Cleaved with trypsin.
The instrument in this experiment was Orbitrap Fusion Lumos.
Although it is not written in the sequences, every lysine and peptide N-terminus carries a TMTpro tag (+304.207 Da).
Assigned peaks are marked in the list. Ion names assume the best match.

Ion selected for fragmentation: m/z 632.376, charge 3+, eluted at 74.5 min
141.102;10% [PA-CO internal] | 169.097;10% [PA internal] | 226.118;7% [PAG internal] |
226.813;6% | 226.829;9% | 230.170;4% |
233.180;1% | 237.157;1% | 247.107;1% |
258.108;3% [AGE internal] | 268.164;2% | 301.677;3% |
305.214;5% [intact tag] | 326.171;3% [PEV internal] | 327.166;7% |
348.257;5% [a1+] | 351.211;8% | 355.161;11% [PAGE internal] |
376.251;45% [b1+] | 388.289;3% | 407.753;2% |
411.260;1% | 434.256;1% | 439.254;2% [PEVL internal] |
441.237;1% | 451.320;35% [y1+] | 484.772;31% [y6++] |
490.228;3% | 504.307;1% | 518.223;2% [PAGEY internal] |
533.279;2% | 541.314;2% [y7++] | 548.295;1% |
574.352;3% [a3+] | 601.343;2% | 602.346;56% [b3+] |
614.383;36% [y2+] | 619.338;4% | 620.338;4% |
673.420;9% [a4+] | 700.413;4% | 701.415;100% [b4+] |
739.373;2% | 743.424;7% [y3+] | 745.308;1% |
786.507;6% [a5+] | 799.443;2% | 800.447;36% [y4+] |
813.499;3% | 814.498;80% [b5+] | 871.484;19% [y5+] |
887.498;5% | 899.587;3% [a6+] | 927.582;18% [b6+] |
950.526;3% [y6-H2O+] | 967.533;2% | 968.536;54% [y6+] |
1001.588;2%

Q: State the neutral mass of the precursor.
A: From (m/z − 1.00728) × 3 we get 1894.106 Da.

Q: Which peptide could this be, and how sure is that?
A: APEVLIPAGEYK, probability 0.99

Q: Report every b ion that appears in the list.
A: b1, b3, b4, b5 and b6.